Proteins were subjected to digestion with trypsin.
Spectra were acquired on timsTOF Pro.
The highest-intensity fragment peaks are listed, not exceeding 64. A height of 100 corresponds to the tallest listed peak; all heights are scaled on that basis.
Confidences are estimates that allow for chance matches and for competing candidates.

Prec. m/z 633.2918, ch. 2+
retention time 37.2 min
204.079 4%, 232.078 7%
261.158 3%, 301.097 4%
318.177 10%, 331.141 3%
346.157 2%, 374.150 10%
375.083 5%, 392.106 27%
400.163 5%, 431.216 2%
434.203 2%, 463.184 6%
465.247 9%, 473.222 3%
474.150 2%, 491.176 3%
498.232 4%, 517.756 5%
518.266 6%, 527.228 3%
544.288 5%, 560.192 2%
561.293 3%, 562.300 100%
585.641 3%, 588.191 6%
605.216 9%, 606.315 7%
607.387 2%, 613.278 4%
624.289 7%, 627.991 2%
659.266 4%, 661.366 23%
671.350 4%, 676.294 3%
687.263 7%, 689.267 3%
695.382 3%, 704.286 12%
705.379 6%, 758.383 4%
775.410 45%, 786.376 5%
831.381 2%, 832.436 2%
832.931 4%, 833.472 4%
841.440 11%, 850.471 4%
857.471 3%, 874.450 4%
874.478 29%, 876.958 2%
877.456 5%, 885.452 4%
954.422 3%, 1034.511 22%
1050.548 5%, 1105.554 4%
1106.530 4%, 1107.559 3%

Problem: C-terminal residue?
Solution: Lysine (K)

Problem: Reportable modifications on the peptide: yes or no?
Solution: Yes, it is modified: carbamidomethylation on C1 and carbamidomethylation on C3.

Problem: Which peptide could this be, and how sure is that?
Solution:
1. C[+57.0215]AC[+57.0215]VNVPFGGGK (almost certain)

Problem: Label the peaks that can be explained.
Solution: y3 261.158; y4 318.177; y5 465.247; y6 562.300; y7 661.366; y8 775.410; y9 874.478; y10 1034.511; y10++ 517.756; y11 1105.554; b2 232.078; b3 392.106; b4 491.176; b5 605.216; b6 704.286; y8-NH3 758.383; b5-NH3 588.191; b6-NH3 687.263; a2 204.079; a4 463.184; a6 676.294; prec-H2O++ 624.289; internal-AC[+57.0215]V 331.141; internal-C[+57.0215]VN 374.150; internal-C[+57.0215]VNV 473.222

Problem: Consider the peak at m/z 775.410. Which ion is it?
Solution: m/z 775.410 = y8; the last 8 residues (NVPFGGGK), charge 1+.

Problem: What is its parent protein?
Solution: glutamate dehydrogenase [NAD(P)(+)] (EDS130_LOCUS7452, A0A813W0T1, Adineta ricciae), residues 184 to 195; number of other genes with the same peptide: 7.

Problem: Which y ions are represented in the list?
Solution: y3, y4, y5, y6, y7, y8, y9, y10 and y11.

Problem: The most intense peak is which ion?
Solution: For m/z 562.300, the assignment is y6: the last 6 residues (PFGGGK), charge 1+.